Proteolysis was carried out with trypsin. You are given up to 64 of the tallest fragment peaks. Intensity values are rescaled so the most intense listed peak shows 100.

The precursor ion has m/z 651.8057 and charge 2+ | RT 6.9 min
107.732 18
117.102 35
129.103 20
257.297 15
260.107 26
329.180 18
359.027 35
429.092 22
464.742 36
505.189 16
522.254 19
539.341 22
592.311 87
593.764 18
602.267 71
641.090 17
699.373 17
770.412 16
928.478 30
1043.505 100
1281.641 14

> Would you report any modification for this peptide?
Yes, it bears carbamidomethylation on C2 and carbamidomethylation on C7.

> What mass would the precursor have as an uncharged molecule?
1301.597 Da = 2 × (m/z − 1.00728).

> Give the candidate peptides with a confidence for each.
VC[+57.0215]DGTAC[+57.0215]HVRK
Match confidence: 99%

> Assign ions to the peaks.
129.103 -> y1-H2O, 260.107 -> b2, 464.742 -> y8 2+, 522.254 -> y9 2+, 539.341 -> y4, 593.764 -> y10-NH3 2+, 602.267 -> y10 2+, 699.373 -> y5, 770.412 -> y6, 928.478 -> y8, 1043.505 -> y9